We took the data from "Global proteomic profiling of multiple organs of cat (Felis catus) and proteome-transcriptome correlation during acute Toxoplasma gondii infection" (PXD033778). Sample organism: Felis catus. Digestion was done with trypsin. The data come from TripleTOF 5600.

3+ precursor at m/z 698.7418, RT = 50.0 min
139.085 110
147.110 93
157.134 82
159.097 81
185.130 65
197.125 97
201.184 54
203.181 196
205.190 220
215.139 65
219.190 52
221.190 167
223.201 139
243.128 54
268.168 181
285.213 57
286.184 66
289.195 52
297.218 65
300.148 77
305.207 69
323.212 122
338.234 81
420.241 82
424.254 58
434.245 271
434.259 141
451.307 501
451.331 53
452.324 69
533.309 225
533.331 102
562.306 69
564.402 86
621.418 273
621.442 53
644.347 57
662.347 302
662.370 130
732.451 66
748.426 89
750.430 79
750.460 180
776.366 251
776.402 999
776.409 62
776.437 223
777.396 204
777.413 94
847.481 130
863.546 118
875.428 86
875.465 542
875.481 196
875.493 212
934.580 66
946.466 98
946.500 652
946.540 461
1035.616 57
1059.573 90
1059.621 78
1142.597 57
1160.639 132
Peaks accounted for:
- y1+, 451.307
- y2+, 564.402
- y3+, 621.418
- y4+, 750.460
- y5+, 863.546
- y6+, 934.580
- y7+, 1035.616
- b1+, 434.259
- b2+, 533.331
- b3+, 662.370
- b4+, 776.409
- b5+, 875.481
- b6+, 946.500
- b7+, 1059.573
- b8+, 1160.639
- y4-H2O+, 732.451
- b3-H2O+, 644.347
- a5+, 847.481
Match: (+304.21)-EVENVAITALEGLK(+304.21)
Estimated probability: 99%
Share of listed intensity explained: 31%; Taxon: Felis catus; Measured neutral mass: 2093.204 Da; Order not fixed by the main ion series: none